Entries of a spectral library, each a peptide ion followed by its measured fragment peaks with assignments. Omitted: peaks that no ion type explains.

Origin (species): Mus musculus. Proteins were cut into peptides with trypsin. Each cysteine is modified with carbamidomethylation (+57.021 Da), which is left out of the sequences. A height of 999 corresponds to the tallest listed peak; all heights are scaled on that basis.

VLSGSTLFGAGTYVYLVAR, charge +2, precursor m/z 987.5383
120.081	121	imm(F)
136.076	132	imm(Y)
175.119	272	y1
185.165	217	a2
187.144	39	internal TL-CO
197.128	35	internal TL-H2O
201.123	71	internal LS
213.160	187	b2
215.139	61	internal TL
232.092	35	internal SGS
246.156	126	y2
282.180	40	b3-H2O
339.202	51	b4-H2O
345.224	782	y3
357.212	38	b4
458.311	67	y4
527.283	131	b6-H2O
545.294	78	b6
621.371	107	y5
640.363	55	b7-H2O
720.444	75	y6
883.507	101	y7
984.546	87	y8
1041.571	496	y9
1112.607	240	y10
1151.609	36	y11-H2O
1169.630	999	y11
1299.682	34	y12-NH3
1316.700	838	y12
1429.782	196	y13
1530.835	125	y14
1761.906	50	y17
Estimated confidence: 0.99

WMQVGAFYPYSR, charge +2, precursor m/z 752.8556
101.071	297	imm(Q)
120.081	221	imm(F)
136.076	208	imm(Y)
159.092	354	imm(W)
175.119	167	y1
200.139	106	internal QV-CO
228.134	75	internal QV
260.106	89	internal MQ
290.132	270	a2
318.126	210	b2
429.159	78	b3-NH3
446.186	238	b3
505.239	105	y4-NH3
522.267	340	y4
585.293	90	y10-H2O^2+
685.328	204	y5
832.397	331	y6
903.431	179	y7
960.456	999	y8
1059.526	497	y9
1170.555	108	y10-NH3
1187.586	397	y10
1318.614	128	y11
Estimated confidence: 0.99

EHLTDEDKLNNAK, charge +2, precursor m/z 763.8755
110.071	150	imm(H)
129.102	177	y1-H2O
147.112	140	y1
228.134	80	internal LN
239.112	78	a2
244.128	79	internal DK
249.098	786	b2-H2O
267.109	999	b2
332.193	72	y3
362.183	215	b3-H2O
380.191	494	b3
446.236	112	y4
481.242	73	b4
559.322	121	y5
578.255	64	b5-H2O
630.831	68	y11^2+
687.412	157	y6
699.352	167	y12^2+
754.870	588	p-H2O^2+
785.420	73	y7-NH3
802.448	71	y7
931.482	147	y8
1046.511	228	y9
1130.532	98	y10-NH3
1147.560	589	y10
1260.640	466	y11
Estimated confidence: 0.99

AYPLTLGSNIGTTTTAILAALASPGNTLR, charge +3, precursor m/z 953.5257
136.076	89	imm(Y)
157.133	34	internal AI-CO
175.119	117	y1
183.149	51	internal PL-CO
185.128	73	internal AI
207.112	66	a2
211.144	73	internal PL
227.175	41	internal IL
235.107	72	b2
256.165	57	internal LAA
294.182	86	internal PLT-H2O
298.211	45	internal AIL
312.191	82	internal PLT
332.158	87	b3
445.243	67	b4
528.284	61	b5-H2O
546.292	80	b5
640.342	49	y6-NH3
641.365	151	b6-H2O
657.367	754	y6
716.403	39	b7
726.391	39	y7-H2O
727.372	39	y7-NH3
744.399	999	y7
797.430	68	y8-H2O
798.413	36	y8-NH3
803.419	37	b8
815.436	880	y8
917.470	33	b9
928.519	450	y9
999.556	429	y10
1030.552	119	b10
1070.597	317	y11
1183.682	165	y12
1296.749	44	y13
1544.778	43	b16-H2O
1562.793	71	b16
Estimated confidence: 0.99

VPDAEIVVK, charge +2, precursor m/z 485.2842
102.055	77	imm(E)
129.102	644	y1-H2O
130.086	331	y1-NH3
147.113	476	y1
169.132	136	a2
197.128	298	b2
246.180	143	y2
316.114	77	internal DAE
413.165	123	internal PDAE
429.197	84	internal DAEI
435.750	999	y8^2+
526.248	180	internal PDAEI
597.321	65	a6
625.316	206	b6
658.410	206	y6
724.381	78	b7
773.440	448	y7
870.495	206	y8
Estimated confidence: 0.99

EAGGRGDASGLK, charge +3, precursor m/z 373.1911
102.055	166	a1
112.087	69	imm(R-NH3)
129.102	999	y1-H2O
130.086	580	y1-NH3
147.113	693	y1
173.092	110	a2
183.076	321	b2-H2O
260.197	106	y2
317.219	109	y3
430.733	89	y9^2+
450.238	112	y10-H2O^2+
459.243	859	y10^2+
494.763	123	y11^2+
625.268	194	b7-H2O
Estimated confidence: 0.99